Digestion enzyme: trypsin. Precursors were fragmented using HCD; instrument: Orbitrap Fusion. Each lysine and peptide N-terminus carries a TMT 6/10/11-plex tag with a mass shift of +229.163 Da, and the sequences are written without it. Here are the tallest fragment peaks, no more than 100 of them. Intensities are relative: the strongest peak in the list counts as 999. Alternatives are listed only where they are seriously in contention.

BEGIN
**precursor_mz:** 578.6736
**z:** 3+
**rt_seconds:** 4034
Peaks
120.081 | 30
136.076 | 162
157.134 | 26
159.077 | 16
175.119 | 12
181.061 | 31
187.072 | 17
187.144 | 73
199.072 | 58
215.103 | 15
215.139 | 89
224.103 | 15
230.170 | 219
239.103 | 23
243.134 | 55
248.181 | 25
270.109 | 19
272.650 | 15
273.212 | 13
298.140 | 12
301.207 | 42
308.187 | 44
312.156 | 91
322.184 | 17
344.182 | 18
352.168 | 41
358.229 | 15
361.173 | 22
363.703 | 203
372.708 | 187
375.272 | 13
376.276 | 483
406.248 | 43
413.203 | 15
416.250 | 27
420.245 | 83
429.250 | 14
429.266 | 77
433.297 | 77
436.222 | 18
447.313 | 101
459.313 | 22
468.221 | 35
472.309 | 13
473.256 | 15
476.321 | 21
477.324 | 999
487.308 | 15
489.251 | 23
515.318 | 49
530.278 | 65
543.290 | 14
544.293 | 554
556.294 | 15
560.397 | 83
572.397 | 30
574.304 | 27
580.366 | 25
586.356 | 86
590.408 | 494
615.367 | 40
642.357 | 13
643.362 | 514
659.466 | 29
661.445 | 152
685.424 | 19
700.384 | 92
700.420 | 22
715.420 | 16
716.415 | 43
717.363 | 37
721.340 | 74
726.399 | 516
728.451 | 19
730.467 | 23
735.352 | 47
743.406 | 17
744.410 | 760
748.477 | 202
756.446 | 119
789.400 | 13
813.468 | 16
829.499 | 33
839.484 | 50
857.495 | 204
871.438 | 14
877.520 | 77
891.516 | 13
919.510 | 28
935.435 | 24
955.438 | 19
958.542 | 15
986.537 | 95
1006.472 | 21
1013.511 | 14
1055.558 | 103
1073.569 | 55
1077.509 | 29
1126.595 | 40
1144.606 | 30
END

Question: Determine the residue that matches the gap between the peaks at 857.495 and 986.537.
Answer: That is a gap of 129.042, so it matches glutamate (E) (residue mass 129.043).

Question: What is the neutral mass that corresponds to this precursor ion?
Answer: Taking the proton mass 1.00728 off the m/z and then multiplying by 3 gives 1732.999 Da.

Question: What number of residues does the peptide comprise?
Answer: It has 12 residues.

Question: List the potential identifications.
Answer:
- AQDVTLESAITK: secure, 99%

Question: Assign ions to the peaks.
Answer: internal SA at 159.077, internal TL-CO at 187.144, internal DV at 215.103, internal TL at 215.139, cleaved tag at 230.170, internal LE at 243.134, a1 at 273.212, b1 at 301.207, internal TLE at 344.182, y1 at 376.276, b2 at 429.266, y2-H2O at 459.313, y2 at 477.324, b3 at 544.293, y3-H2O at 572.397, y3 at 590.408, a4 at 615.367, b4 at 643.362, y4 at 661.445, a5 at 716.415, b5-H2O at 726.399, y5-H2O at 730.467, b5 at 744.410, y5 at 748.477, a6 at 829.499, b6-H2O at 839.484, b6 at 857.495, y6 at 877.520, a7 at 958.542, b7 at 986.537, b8-H2O at 1055.558, b8 at 1073.569, b9-H2O at 1126.595, b9 at 1144.606

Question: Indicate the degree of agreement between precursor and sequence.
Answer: The m/z calculates to 578.6732, so the error is +0.8 ppm.

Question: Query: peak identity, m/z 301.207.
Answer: m/z 301.207 is b1: the first residue (A), charge 1+.

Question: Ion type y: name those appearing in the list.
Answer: y1, y2, y3, y4, y5 and y6.

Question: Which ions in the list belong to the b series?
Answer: b1, b2, b3, b4, b5, b6, b7, b8 and b9.